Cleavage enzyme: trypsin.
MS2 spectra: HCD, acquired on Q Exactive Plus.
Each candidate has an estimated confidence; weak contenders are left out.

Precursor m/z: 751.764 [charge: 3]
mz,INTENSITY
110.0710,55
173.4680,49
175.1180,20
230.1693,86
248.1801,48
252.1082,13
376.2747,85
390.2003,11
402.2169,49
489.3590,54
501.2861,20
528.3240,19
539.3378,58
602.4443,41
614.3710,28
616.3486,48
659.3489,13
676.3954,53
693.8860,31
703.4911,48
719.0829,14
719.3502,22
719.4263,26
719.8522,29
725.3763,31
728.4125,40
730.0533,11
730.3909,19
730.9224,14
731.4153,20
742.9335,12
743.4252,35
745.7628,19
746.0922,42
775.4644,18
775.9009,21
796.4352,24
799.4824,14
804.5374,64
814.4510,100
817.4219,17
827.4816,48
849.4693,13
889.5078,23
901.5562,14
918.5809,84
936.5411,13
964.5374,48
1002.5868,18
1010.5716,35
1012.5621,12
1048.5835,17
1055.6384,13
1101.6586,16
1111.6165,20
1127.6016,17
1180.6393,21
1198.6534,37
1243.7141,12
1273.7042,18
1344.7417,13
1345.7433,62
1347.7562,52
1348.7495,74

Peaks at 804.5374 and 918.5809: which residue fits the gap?
It works out to 114.0435, which fits asparagine (N) (residue mass 114.0429).

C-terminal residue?
Lysine, written K.

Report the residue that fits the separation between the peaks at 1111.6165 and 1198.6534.
Difference 87.0369, in line with serine (S) (residue mass 87.0320).

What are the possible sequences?
(tmt)-VEGTPTPVTSHNTTIIK(tmt) (prob. 99%)

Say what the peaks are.
814.4510: b6
230.1693: tag ion
376.2747: y1
918.5809: y6
804.5374: y5
110.0710: imm. H
489.3590: y2
703.4911: y4
616.3486: b4
746.0922: precursor-NH3+++
602.4443: y3
1198.6534: b10
1010.5716: b8
725.3763: b12++
796.4352: b6-H2O
889.5078: y15-H2O++
1180.6393: b10-H2O
775.9009: b13++
1111.6165: b9
745.7628: precursor-H2O+++
528.3240: y7++
817.4219: b14-H2O++
901.5562: y6-NH3
252.1082: internal HN
659.3489: b11-H2O++
1055.6384: y7
1243.7141: y9
Likely also present: (tmt)-GDVINVHYK(tmt) (2+), giving b2 402.2169, b3 501.2861, y2 539.3378, b4 614.3710, y3 676.3954, b5 728.4125, y4 775.4644, b6 827.4816, b7 964.5374, y6 1002.5868, y7 1101.6586, b8 1127.6016